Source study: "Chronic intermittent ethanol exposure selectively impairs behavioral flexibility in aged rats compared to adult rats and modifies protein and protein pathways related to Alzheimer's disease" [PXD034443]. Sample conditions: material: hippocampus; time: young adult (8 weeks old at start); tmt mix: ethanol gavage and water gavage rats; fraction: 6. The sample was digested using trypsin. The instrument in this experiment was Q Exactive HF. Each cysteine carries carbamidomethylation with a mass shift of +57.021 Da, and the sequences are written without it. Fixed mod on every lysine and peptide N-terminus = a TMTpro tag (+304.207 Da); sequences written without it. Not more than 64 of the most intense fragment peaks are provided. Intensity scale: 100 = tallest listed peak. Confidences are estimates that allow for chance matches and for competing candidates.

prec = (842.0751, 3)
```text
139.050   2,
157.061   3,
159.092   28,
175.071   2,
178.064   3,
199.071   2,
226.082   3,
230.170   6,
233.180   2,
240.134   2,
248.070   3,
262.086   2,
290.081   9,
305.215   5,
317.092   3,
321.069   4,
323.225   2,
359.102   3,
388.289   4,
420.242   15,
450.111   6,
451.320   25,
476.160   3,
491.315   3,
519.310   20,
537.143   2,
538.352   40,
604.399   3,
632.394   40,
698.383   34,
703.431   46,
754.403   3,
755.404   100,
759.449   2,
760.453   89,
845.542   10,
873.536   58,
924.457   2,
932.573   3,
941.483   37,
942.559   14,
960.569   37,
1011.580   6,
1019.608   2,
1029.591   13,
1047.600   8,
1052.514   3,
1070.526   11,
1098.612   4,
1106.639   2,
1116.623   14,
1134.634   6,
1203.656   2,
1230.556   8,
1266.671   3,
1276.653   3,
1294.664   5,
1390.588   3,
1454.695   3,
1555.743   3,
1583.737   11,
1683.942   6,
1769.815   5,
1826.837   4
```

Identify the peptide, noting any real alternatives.
  DVLAGLSSSCCEWGCSK, 99%

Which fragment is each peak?
y(1): 451.320
y(2): 538.352
y(3): 698.383
y(4): 755.404
y(5): 941.483
y(6): 1070.526
y(7): 1230.556
y(8): 1390.588
b(1): 420.242
b(2): 519.310
b(3): 632.394
b(4): 703.431
b(5): 760.453
b(6): 873.536
b(7): 960.569
b(8): 1047.600
b(9): 1134.634
b(10): 1294.664
b(11): 1454.695
b(12): 1583.737
b(13): 1769.815
b(14): 1826.837
y(5)-NH3: 924.457
y(6)-H2O: 1052.514
b(7)-H2O: 942.559
b(8)-H2O: 1029.591
b(9)-H2O: 1116.623
b(10)-H2O: 1276.653
a(2): 491.315
a(3): 604.399
a(6): 845.542
a(7): 932.573
a(8): 1019.608
a(9): 1106.639
a(10): 1266.671
a(12): 1555.743
int SS-H2O: 157.061
int SS: 175.071
int SC: 248.070
int CE-CO: 262.086
int CE: 290.081
int CC: 321.069
int CCE: 450.111
int CEW: 476.160
int SCCE: 537.143
immonium W: 159.092
tag ion: 305.215